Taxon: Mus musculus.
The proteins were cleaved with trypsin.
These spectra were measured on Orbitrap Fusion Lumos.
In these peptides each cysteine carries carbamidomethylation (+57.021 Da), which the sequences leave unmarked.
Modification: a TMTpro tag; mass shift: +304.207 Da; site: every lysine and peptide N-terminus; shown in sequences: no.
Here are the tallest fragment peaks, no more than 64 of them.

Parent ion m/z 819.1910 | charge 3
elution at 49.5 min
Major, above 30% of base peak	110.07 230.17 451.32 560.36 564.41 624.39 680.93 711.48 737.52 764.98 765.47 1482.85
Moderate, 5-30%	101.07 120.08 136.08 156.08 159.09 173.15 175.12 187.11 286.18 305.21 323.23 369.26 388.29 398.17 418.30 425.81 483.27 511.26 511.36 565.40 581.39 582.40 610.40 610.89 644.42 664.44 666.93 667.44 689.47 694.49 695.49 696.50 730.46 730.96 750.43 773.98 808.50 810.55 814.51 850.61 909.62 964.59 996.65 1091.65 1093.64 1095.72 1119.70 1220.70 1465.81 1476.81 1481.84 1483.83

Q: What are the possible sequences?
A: {"KIPGDQIVSVVFIK": "near certain"}

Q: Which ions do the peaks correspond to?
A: 624.39 is b6++; 451.32 is y1+; 560.36 is b5++; 680.93 is b7++; 711.48 is y3+; 765.47 is b9-NH3++; 564.41 is y2+; 737.52 is b1+; 764.98 is b9-H2O++; 850.61 is b2+; 425.81 is b2++; 810.55 is y4+; 730.96 is b8++ iso1; 305.21 is intact tag; 730.46 is b8++; 773.98 is b9++; 369.26 is b1++; 120.08 is immonium F; 814.51 is b10-H2O++; 996.65 is y6+; 398.17 is internal PGDQ; 511.26 is internal PGDQI; 101.07 is immonium Q; 286.18 is internal VSV; 1095.72 is y7+; 187.11 is internal VS; 909.62 is y5+; 1119.70 is b5+

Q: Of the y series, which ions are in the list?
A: y1, y2, y3, y4, y5, y6 and y7.

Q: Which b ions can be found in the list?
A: b1, b2, b5, b6, b7, b8 and b9.

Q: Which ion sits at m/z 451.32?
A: The peak at m/z 451.32 belongs to y1+, i.e. the last residue (K), charge 1+.

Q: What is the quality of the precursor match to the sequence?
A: Calculated m/z: 819.1871; error: +4.7 ppm.